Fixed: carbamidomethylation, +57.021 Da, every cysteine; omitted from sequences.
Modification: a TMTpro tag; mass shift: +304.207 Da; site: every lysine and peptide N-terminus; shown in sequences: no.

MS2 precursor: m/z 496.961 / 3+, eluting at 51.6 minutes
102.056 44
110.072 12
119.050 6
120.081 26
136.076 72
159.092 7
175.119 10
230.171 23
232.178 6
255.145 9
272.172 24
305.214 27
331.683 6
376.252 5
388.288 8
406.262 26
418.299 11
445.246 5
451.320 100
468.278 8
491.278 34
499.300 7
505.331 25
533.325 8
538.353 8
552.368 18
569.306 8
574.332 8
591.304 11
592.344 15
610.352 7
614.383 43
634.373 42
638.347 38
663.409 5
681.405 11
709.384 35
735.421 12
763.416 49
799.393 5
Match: ADFAVETK (90%)
Modified residues: only the fixed ones
Share of listed intensity explained: 42%
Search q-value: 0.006
Precursor neutral mass: 1487.861 Da
Residues the ladder does not order: none
Marked peaks:
102.056 44 E immonium
110.072 12 unknown
119.050 6 unknown
120.081 26 F immonium
136.076 72 unknown
159.092 7 unknown
175.119 10 unknown
230.171 23 unknown
232.178 6 unknown
255.145 9 unknown
272.172 24 unknown
305.214 27 tag ion
331.683 6 unknown
376.252 5 b(1)
388.288 8 unknown
406.262 26 unknown
418.299 11 unknown
445.246 5 unknown
451.320 100 y(1)
468.278 8 unknown
491.278 34 b(2)
499.300 7 unknown
505.331 25 unknown
533.325 8 unknown
538.353 8 unknown
552.368 18 y(2)
569.306 8 unknown
574.332 8 unknown
591.304 11 unknown
592.344 15 unknown
610.352 7 a(3)
614.383 43 unknown
634.373 42 unknown
638.347 38 b(3)
663.409 5 unknown
681.405 11 y(3)
709.384 35 b(4)
735.421 12 unknown
763.416 49 unknown
799.393 5 unknown

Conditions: Species of origin: Arabidopsis thaliana. Cleaved with trypsin. Run on Q Exactive HF, fragmented with HCD.